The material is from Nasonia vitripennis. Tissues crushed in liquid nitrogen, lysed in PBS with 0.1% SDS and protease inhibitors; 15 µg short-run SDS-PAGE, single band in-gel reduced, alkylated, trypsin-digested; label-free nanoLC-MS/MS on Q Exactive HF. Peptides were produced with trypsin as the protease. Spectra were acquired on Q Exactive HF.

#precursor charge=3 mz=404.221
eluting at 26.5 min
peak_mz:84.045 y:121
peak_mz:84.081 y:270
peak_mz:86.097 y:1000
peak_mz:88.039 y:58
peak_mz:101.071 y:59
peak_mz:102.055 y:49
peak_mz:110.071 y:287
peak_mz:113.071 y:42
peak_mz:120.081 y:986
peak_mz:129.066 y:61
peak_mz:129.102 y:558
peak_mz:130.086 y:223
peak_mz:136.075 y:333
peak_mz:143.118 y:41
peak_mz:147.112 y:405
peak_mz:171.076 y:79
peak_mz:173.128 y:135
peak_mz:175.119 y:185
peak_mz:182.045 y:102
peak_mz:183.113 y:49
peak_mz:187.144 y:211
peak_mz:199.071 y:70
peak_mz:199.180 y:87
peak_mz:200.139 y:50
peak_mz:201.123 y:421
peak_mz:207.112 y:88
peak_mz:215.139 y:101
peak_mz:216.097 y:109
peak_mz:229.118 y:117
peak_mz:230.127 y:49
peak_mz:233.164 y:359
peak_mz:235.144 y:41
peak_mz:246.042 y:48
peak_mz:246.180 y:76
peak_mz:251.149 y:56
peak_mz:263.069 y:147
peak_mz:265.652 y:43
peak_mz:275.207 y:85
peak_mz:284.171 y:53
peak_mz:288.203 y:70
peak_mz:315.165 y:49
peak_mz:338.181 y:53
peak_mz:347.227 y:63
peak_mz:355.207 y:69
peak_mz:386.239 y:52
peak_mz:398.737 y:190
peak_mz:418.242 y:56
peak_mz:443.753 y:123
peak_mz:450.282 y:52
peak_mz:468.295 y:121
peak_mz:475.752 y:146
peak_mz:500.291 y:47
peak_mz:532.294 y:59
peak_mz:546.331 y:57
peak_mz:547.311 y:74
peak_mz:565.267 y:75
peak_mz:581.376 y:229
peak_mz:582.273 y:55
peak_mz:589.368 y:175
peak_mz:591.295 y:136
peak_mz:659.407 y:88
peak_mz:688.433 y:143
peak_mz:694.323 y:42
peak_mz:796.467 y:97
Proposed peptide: FIDM[Oxidation]VSQVKK
Posterior probability: 0.99
PTMs: oxidation on M4
Molecular formula: C54H91N13O16S
Calculated mass: 1209.6427 Da
Intensity explained: 52%
Source protein: T-complex protein 1 subunit epsilon (100115898, A0A7M7G6V9)
Residues: 286-295
Neutral mass: 1209.641 Da
Stretches of unproven order: S6-V8
Fragment ions: 84.05 = imm Q-NH3, 84.08 = imm K-NH3, 86.10 = imm L/I, 88.04 = imm D, 101.07 = imm Q, 120.08 = imm F, 129.10 = y1-H2O, 130.09 = y1-NH3, 147.11 = y1, 233.16 = a2, 275.21 = y2, 315.17 = internal-VSQ, 386.24 = y7-CH4SO²⁺, 418.24 = y7²⁺, 443.75 = y8-CH4SO²⁺, 475.75 = y8²⁺, 500.29 = y9-CH4SO²⁺, 532.29 = y9²⁺, 589.37 = y5, 688.43 = y6